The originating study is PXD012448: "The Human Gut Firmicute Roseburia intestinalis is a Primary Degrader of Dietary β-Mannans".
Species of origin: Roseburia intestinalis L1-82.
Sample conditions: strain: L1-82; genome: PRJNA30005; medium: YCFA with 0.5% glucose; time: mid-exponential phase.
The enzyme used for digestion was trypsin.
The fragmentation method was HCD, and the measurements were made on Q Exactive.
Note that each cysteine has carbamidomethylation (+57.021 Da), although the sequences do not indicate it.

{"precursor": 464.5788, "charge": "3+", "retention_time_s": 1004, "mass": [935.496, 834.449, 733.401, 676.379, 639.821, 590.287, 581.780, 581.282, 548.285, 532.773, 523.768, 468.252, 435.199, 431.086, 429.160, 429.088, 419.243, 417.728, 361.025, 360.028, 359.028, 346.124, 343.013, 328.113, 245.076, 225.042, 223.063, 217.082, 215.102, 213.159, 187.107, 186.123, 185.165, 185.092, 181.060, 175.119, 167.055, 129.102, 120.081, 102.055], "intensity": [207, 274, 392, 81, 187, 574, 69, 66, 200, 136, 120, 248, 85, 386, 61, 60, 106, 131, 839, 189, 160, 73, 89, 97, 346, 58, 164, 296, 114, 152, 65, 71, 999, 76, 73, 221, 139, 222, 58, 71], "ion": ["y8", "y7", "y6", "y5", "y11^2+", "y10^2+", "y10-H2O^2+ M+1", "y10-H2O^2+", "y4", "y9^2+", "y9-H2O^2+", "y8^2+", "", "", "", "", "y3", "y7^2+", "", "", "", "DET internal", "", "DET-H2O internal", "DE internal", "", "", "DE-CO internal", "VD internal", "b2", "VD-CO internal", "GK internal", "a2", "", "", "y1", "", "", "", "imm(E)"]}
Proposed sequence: LVDETTGKEMIR - 99%
Theoretical neutral mass: 1390.7126 Da; Mass error: +1.4 ppm; Explained intensity: 67%; Cleavages seen: 10 of 11; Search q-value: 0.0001; Protein: Bacterial stress protein (yceD_2, C7G892); Organism: Roseburia intestinalis; Neutral mass: 1390.715 Da; Order taken from the database: M10-I11